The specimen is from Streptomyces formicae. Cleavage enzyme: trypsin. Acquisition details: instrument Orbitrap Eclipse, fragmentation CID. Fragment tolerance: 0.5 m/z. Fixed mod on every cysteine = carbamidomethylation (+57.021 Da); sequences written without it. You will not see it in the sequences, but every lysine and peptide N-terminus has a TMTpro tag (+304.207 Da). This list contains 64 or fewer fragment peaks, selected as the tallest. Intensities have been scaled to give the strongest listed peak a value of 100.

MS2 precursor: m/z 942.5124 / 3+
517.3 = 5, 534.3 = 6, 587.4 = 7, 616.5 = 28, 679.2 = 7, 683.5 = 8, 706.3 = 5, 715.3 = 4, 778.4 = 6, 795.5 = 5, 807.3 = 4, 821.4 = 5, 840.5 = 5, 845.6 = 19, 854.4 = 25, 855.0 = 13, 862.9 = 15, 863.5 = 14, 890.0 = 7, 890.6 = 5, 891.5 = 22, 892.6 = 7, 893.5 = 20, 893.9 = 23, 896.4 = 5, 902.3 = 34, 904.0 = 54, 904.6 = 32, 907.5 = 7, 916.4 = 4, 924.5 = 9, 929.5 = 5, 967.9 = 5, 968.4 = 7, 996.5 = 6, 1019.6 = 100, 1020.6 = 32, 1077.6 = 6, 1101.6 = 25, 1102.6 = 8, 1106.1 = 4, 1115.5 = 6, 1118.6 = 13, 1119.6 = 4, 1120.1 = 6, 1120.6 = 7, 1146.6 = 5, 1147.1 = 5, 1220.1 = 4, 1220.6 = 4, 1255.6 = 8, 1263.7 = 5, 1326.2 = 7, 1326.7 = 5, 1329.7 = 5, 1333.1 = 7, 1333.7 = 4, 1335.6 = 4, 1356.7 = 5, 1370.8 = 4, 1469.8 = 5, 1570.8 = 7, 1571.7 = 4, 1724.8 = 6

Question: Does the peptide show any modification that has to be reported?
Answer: No, none to report.

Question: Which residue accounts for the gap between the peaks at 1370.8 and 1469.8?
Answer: Observed 99.0, residue mass 99.1, matched to valine (V).

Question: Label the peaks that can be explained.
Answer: 587.4 = y(5), 1019.6 = y(9), 1118.6 = y(10) +V, 1255.6 = y(11) +H, 1356.7 = y(12) +T, 1724.8 = y(16), 862.9 = y(16)²⁺, 967.9 = y(18)²⁺ +PL, 683.5 = y(19)³⁺ +L, 1146.6 = y(21)²⁺ +PF, 534.3 = b(2) +QT, 778.4 = b(4) +PF, 891.5 = b(5) +L, 1101.6 = b(7) +PL, 1370.8 = b(10) +PGD, 1469.8 = b(11) +V, 904.0 = b(14)²⁺ +THV, 1120.1 = b(18)²⁺, 1326.2 = b(22)²⁺, 517.3 = b(2)-NH3, 845.6 = b(13)-H2O²⁺, 892.6 = b(5) 13C, 1020.6 = y(9) 13C, 1102.6 = b(7) 13C, 1119.6 = y(10) 13C

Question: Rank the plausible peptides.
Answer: QTPFLPLPGDVTHVPYGDVEALR
P(correct): 99%

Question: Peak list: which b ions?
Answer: b2, b4, b5, b7, b10, b11, b14, b18 and b22.

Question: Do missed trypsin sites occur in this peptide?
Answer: The peptide contains none.

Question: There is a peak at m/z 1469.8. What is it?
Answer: It is b(11) at m/z 1469.8: the first 11 residues (QTPFLPLPGDV), charge 1+.